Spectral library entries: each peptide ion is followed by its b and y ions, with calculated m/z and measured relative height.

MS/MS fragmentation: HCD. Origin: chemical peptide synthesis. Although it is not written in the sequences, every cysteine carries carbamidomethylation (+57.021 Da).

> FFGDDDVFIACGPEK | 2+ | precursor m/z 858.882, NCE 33
147.113 47 y1
295.144 56 b2
430.230 44 y4
467.193 20 b4
590.260 76 y5
661.297 100 y6
774.381 42 y7
921.450 94 y8
1020.518 23 y9
1135.545 29 y10
1365.599 19 y12
1422.621 73 y13

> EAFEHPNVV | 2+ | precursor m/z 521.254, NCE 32
118.086 100 y1
201.087 26 b2
217.155 21 y2
413.180 4 b7++
428.250 48 y4
462.714 13 b8++
565.309 12 y5
614.257 25 b5
694.352 13 y6
825.353 35 b7
841.420 52 y7
912.457 13 y8
924.421 18 b8

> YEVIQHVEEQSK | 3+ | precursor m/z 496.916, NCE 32
147.113 26 y1
234.145 38 y2
293.113 100 b2
360.182 1 y6++
362.203 13 y3
385.695 2 b6++
392.182 9 b3
428.712 55 y7++
491.246 21 y4
492.741 22 y8++
505.266 1 b4
549.283 48 y9++
598.817 74 y10++
620.289 44 y5
633.324 2 b5
663.338 29 y11++
719.357 45 y6
770.383 1 b6
856.416 58 y7
984.474 17 y8
1097.559 5 y9

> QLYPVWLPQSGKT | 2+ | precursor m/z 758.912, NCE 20
120.066 1 y1
242.150 58 b2
248.160 2 y2
305.182 4 y3
392.214 7 y4
405.213 81 b3
502.266 2 b4
520.273 1 y5
556.809 51 y10++
601.334 6 b5
617.325 65 y6
638.340 44 y11++
694.882 1 y12++
699.382 1 b12++
730.409 29 y7
787.414 7 b6
900.498 14 b7
916.489 28 y8
997.551 1 b8
1015.557 4 y9
1112.610 100 y10
1125.609 2 b9
1212.641 1 b10
1269.663 1 b11
1275.673 24 y11
1388.757 1 y12

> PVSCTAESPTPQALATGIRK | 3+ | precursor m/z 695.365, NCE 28
147.113 17 y1
197.128 43 b2
284.160 14 b3
303.214 5 y2
473.319 10 y4
527.822 100 y10++
545.239 6 b5
574.367 25 y5
616.276 8 b6
626.872 11 y12++
645.404 39 y6
670.388 15 y13++
734.910 12 y14++
745.319 19 b7
758.488 19 y7
770.428 11 y15++
820.952 21 y16++
829.525 23 y8
832.351 27 b8
900.967 17 y17++
944.483 63 y18++
1030.451 37 b10
1054.637 32 y10

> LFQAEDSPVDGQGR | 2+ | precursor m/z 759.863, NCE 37
175.119 8 y1
232.140 8 y2
261.160 16 b2
360.199 3 y3
364.688 4 y7++
389.218 13 b3
417.220 100 y4
460.255 3 b4
532.247 23 y5
589.298 1 b5
631.316 6 y6
728.369 48 y7
815.401 56 y8
930.428 27 y9
1059.470 22 y10
1130.507 32 y11
1258.566 6 y12
1405.634 1 y13